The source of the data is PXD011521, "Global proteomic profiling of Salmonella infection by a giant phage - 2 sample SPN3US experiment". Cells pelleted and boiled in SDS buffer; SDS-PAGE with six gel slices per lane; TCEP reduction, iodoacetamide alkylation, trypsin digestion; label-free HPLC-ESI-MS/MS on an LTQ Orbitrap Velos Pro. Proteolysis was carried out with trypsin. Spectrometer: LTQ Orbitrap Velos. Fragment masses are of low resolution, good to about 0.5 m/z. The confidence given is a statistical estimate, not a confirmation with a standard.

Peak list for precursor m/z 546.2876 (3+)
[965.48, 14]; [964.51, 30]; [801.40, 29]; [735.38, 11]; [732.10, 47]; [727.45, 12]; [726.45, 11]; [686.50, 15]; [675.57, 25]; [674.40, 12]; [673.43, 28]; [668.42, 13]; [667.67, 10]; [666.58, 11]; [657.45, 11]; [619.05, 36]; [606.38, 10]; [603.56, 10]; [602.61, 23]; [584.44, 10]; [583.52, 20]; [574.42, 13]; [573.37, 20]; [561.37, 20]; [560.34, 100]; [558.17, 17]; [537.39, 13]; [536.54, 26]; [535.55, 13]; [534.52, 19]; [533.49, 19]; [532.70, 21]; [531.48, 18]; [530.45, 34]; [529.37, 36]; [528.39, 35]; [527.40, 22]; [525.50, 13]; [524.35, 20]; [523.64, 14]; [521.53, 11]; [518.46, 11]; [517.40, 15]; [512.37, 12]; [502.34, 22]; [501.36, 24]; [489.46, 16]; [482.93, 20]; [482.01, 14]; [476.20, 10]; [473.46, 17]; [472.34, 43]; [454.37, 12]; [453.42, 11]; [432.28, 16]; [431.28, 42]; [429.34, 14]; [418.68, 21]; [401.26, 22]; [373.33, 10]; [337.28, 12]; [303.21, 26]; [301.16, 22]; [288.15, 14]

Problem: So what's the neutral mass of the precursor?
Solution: It is 1635.841 Da, since (m/z − 1.00728) × 3 gives that value.

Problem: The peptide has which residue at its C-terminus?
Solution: Arginine, R.

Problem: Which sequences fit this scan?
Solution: SSLLATLDYLEQQR
Confidence: 99%
Alternatives: none

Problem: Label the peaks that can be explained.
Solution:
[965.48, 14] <b9+i>; [964.51, 30] <b9>; [801.40, 29] <b8>; [735.38, 11] <?>; [732.10, 47] <y12(2+) or b13(2+)>; [727.45, 12] <?>; [726.45, 11] <?>; [686.50, 15] <b7>; [675.57, 25] <y11(2+)>; [674.40, 12] <y5+i>; [673.43, 28] <y5>; [668.42, 13] <?>; [667.67, 10] <?>; [666.58, 11] <?>; [657.45, 11] <?>; [619.05, 36] <y10(2+)>; [606.38, 10] <?>; [603.56, 10] <?>; [602.61, 23] <?>; [584.44, 10] <?>; [583.52, 20] <y9(2+)>; [574.42, 13] <?>; [573.37, 20] <b6>; [561.37, 20] <y4+i>; [560.34, 100] <y4>; [558.17, 17] <?>; [537.39, 13] <?>; [536.54, 26] <?>; [535.55, 13] <?>; [534.52, 19] <?>; [533.49, 19] <?>; [532.70, 21] <?>; [531.48, 18] <?>; [530.45, 34] <?>; [529.37, 36] <?>; [528.39, 35] <?>; [527.40, 22] <?>; [525.50, 13] <?>; [524.35, 20] <?>; [523.64, 14] <?>; [521.53, 11] <?>; [518.46, 11] <?>; [517.40, 15] <?>; [512.37, 12] <?>; [502.34, 22] <?>; [501.36, 24] <?>; [489.46, 16] <?>; [482.93, 20] <b9(2+)>; [482.01, 14] <?>; [476.20, 10] <y7(2+)>; [473.46, 17] <b5+i>; [472.34, 43] <b5>; [454.37, 12] <?>; [453.42, 11] <?>; [432.28, 16] <y3+i>; [431.28, 42] <y3>; [429.34, 14] <?>; [418.68, 21] <?>; [401.26, 22] <b4 or b8(2+)>; [373.33, 10] <a4>; [337.28, 12] <?>; [303.21, 26] <y2>; [301.16, 22] <?>; [288.15, 14] <b3>

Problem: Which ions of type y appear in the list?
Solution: y2, y3, y4, y5, y7, y9, y10 and y11.

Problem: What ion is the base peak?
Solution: m/z 560.34 is y4: the last 4 residues (EQQR), charge 1+.

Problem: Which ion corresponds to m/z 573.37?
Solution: m/z 573.37 is due to b6, that is, the first 6 residues (SSLLAT), charge 1+.